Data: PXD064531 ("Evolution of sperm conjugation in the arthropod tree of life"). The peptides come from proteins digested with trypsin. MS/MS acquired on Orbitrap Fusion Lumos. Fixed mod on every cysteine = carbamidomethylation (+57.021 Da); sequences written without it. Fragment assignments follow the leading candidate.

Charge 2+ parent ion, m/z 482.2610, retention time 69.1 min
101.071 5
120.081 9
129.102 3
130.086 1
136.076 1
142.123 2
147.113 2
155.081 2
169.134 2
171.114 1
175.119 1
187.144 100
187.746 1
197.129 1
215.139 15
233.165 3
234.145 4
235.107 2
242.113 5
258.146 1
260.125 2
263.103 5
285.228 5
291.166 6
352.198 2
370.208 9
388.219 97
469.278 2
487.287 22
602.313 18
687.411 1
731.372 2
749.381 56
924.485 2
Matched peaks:
| m/z | ion |
|---|---|
| 147.113 | y1 |
| 234.145 | y2 |
| 291.166 | y3 |
| 388.219 | y4 |
| 487.287 | y5 |
| 602.313 | y6 |
| 749.381 | y7 |
| 215.139 | b2 |
| 129.102 | y1-H2O |
| 130.086 | y1-NH3 |
| 370.208 | y4-H2O |
| 469.278 | y5-H2O |
| 731.372 | y7-H2O |
| 197.129 | b2-H2O |
| 187.144 | a2 |
| 155.081 | internal PG |
| 235.107 | internal FD-CO |
| 242.113 | internal PGS |
| 263.103 | internal FD |
| 120.081 | F immonium |
Best hit: TLFDVPGSK (99%)
Calculated mass: 962.5073 Da; Error: +0.2 ppm; Share of listed intensity explained: 93%; Cleavages seen: 7 of 8; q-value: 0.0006; Protein match: Dynein heavy chain linker domain-containing protein (g.45620, A0A1B6FBP6); Protein positions: 77-85; Order not fixed by the main ion series: T1-L2